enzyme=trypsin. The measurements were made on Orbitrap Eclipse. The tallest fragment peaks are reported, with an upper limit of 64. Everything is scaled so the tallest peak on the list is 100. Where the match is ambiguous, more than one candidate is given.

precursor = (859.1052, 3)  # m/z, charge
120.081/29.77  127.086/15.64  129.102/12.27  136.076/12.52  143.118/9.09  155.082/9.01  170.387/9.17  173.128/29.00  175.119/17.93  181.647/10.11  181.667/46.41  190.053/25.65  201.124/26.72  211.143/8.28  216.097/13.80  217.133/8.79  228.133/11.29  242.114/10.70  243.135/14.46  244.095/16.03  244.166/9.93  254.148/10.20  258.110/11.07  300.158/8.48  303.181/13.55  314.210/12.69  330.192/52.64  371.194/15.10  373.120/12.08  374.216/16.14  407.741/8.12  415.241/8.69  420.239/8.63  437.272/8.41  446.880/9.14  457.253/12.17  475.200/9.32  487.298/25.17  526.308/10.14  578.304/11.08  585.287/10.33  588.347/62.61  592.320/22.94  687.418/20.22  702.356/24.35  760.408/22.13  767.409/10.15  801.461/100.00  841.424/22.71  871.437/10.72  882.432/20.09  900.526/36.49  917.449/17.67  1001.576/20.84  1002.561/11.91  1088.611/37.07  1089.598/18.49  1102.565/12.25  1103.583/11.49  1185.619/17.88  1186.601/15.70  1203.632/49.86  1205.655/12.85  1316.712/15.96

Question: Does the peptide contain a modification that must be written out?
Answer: No reportable modification.

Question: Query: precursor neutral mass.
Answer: 2574.294 Da, where the mass equals 3 times (m/z − 1.00728).

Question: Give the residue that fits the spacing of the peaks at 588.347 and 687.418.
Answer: The two peaks differ by 99.071; this matches valine (V), residue mass 99.068.

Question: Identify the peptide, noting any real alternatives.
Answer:
#1 SIIEQMSGAVDQLDSTVNVTLAGAR | confident

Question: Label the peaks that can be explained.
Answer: 173.128 = a2, 175.119 = y1, 201.124 = b2, 216.097 = internal SGA, 228.133 = internal GAV, 243.135 = internal IE, 244.095 = internal DQ, 258.110 = internal EQ, 303.181 = y3, 314.210 = b3, 371.194 = internal IEQ, 374.216 = y4, 487.298 = y5, 588.347 = y6, 687.418 = y7, 702.356 = b6, 801.461 = y8, 900.526 = y9, 917.449 = b9, 1001.576 = y10, 1088.611 = y11, 1185.619 = y12-18, 1186.601 = y12-17, 1203.632 = y12, 1316.712 = y13

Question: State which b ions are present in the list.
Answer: b2, b3, b6 and b9.

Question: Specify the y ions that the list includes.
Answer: y1, y3, y4, y5, y6, y7, y8, y9, y10, y11, y12 and y13.

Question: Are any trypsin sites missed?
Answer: There are none.

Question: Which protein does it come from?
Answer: Phthiocerol dimycocerosate exporter MmpL7 (mmpL7, P9WJU7), residues 514 to 538.